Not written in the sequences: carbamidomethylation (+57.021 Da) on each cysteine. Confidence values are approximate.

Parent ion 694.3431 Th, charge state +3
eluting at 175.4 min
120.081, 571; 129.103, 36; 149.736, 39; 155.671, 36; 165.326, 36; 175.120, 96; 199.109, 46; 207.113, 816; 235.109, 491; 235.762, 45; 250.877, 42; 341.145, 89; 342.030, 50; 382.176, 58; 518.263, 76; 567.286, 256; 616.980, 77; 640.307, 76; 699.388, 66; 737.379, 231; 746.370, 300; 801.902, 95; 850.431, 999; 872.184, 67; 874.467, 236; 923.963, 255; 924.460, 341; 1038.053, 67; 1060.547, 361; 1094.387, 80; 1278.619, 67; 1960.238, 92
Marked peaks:
  120.081 Imm-F
  175.120 y(1)
  207.113 a(2)
  235.109 b(2)
  341.145 internal PEN
  382.176 b(3)
  567.286 y(13) 3+
  640.307 internal PENWL
  737.379 y(11) 2+
  801.902 y(12) 2+
  850.431 y(13) 2+
  874.467 y(7)
  923.963 y(14) 2+
  924.460 y(14) 2+ isotope
  1060.547 y(8)
Sequence: SFFPENWLWRVETVDR (fairly high, 90%)
PTMs: none; Formula: C98H137N25O26

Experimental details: Organism of origin: Homo sapiens. Sample conditions: strain: MDA-MB-231 parental; material: conditioned medium (secretome); treatment: normoxia (21% oxygen); time: 24 h; medium: serum-free DMEM; method: label-free. Proteolysis: trypsin. Fragmentation mode: HCD.